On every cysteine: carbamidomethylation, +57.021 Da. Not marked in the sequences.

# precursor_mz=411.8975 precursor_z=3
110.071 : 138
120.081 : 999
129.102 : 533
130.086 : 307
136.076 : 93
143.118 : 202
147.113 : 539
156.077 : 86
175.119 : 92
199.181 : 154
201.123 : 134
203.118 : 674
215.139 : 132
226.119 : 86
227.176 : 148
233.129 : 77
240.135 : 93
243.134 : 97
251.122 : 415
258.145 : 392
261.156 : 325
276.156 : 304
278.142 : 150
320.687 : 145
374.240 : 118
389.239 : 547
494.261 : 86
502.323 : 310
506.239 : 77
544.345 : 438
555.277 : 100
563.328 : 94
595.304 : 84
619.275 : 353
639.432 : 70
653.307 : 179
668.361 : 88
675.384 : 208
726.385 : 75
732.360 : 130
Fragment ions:
389.239  y3
147.113  y1
129.102  y1-18
258.145  y2-18
619.275  b5
502.323  y4
130.086  y1-17
276.156  y2
732.360  b6
555.277  b5-64
668.361  b6-64
Peptide call: M(+15.99)DKLDIILEK
Reliability: high, 99%
Elemental formula: C54H96N12O18S
Theoretical neutral mass: 1232.6686 Da
Share of listed intensity explained: 39%
Cleavages seen: 5 of 9
Species: Dehalobacter restrictus
Residues whose order the peaks leave open: M1-D5

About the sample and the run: The proteins underwent trypsin digestion. Fragmentation was carried out by HCD, with Orbitrap Exploris 480 as the instrument.